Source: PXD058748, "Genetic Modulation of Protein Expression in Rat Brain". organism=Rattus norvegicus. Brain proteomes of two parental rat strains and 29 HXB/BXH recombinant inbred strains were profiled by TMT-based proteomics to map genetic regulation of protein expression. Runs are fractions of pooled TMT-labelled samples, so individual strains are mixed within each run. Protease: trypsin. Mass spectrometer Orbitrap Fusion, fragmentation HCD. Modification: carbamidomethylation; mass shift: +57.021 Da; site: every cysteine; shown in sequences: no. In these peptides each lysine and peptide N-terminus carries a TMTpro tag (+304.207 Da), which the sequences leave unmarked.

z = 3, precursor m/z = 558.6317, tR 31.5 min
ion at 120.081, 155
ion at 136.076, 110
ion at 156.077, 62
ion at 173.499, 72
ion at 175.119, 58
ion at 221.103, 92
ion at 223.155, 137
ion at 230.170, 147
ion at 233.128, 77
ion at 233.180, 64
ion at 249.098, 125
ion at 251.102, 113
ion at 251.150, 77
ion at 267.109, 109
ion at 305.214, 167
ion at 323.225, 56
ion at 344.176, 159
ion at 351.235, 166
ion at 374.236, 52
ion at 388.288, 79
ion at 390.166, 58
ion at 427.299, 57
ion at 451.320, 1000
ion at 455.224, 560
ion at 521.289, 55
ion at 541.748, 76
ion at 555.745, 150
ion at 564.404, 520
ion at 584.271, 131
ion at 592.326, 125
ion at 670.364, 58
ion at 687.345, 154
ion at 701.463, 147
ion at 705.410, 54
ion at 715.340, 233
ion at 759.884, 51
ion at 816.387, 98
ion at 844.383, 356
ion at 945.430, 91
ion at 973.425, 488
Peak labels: 175.119: y(1), 670.364: y(6), 521.289: b(2), 592.326: b(3), 705.410: b(4), 305.214: cleaved tag
Interpretation: SEALNNAISHTGR
Probability: 90%
Monoisotopic mass: 1672.8817 Da
Bond coverage: 5 of 12
Measured neutral mass: 1672.873 Da